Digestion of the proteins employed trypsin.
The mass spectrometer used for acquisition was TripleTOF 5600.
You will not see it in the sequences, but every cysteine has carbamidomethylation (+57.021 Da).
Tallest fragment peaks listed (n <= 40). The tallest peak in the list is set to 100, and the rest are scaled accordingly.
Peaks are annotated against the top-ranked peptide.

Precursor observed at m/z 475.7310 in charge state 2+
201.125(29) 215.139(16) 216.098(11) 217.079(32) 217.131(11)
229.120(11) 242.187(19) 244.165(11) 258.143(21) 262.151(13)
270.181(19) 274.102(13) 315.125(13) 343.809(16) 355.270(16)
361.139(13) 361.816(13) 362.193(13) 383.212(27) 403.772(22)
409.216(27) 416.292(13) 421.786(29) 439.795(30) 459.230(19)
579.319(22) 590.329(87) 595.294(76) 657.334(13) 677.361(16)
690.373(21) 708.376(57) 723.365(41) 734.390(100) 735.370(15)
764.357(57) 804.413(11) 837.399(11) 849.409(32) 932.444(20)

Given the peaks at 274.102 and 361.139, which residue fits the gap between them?
Between the peaks lies a gap of 87.037, matching serine (S), for which the residue mass is 87.032.

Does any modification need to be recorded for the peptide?
No, there is none to report.

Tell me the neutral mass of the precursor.
949.447 Da, calculated as (m/z − 1.00728) × 2.

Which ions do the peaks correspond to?
590.329 → y5
677.361 → y6
734.390 → y7
849.409 → y8
217.079 → b2
274.102 → b3
361.139 → b4
258.143 → y2-17

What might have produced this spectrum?
* TDGSPFAQK (secure)

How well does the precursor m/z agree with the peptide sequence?
The deviation from the calculated m/z of 475.7325 is -3.2 ppm.